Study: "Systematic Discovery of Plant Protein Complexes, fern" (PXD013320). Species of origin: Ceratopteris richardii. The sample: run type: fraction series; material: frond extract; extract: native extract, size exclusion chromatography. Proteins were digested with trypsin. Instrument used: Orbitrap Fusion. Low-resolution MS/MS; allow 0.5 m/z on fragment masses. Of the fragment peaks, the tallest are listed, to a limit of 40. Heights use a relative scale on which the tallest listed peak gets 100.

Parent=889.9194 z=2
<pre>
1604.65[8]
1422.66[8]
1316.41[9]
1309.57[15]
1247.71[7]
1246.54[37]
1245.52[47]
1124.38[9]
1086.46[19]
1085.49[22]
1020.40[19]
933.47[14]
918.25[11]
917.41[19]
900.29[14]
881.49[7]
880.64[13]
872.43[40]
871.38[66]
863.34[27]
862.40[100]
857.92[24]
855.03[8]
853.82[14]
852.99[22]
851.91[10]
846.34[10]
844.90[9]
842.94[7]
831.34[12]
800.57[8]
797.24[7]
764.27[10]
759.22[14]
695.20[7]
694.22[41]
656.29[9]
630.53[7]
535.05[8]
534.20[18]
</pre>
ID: GYQNAPQSAPAPQFM[+15.9949]R, probability 0.90
Modifications: oxidation on M15
Molecular formula: C77H115N23O24S
Theoretical neutral mass: 1777.8206 Da
Error: +2.0 ppm
Intensity explained: 58%
Cleavages seen: 6 of 15
Protein: Uncharacterized protein (KP509_31G000100, A0A8T2QUW4)
Protein positions: 120-135
Residues whose order the peaks leave open: G1-A5, P6-Q7, P10-A11, P12-M15
Peak identities: 534.20 b5, 535.05 b5 isotope, 694.22 y5, 695.20 y5 isotope, 759.22 b7, 846.34 b8, 862.40 y7, 863.34 y7 isotope, 900.29 b9-NH3, 917.41 b9, 918.25 b9 isotope, 933.47 y8, 1020.40 y9, 1085.49 b11, 1086.46 b11 isotope, 1245.52 y11, 1246.54 y11 isotope, 1604.65 b15